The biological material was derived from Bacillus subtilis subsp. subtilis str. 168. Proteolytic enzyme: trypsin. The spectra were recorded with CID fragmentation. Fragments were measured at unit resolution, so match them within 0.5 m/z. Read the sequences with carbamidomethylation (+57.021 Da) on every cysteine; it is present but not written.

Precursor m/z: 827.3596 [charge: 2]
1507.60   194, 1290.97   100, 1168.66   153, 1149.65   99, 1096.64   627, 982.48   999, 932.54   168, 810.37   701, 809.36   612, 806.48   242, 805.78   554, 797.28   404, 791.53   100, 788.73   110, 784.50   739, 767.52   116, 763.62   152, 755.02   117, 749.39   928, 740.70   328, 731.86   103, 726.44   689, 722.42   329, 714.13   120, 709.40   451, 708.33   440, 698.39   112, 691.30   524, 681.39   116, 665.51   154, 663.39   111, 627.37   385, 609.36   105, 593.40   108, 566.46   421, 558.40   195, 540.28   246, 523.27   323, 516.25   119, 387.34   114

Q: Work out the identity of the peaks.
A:
* 665.51 = y6
* 722.42 = y7 +G
* 982.48 = y9 +PY
* 1096.64 = y10 +N
* 714.13 = y13²⁺ +SNE
* 749.39 = y14²⁺ +A
* 558.40 = b5
* 932.54 = b8 +NPY
* 1149.65 = b10 +GC
* 1507.60 = b14
* 540.28 = b5-H2O

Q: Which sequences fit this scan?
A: [Carbamyl]-LASNENPYGCSEAAK 85%

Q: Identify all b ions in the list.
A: b5, b8, b10 and b14.

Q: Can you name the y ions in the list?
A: y6, y7, y9, y10, y13 and y14.

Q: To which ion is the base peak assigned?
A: The identity of the m/z 982.48 peak is y9: the last 9 residues (PYGCSEAAK), charge 1+.

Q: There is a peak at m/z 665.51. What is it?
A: What appears at m/z 665.51 is y6, namely the last 6 residues (CSEAAK), charge 1+.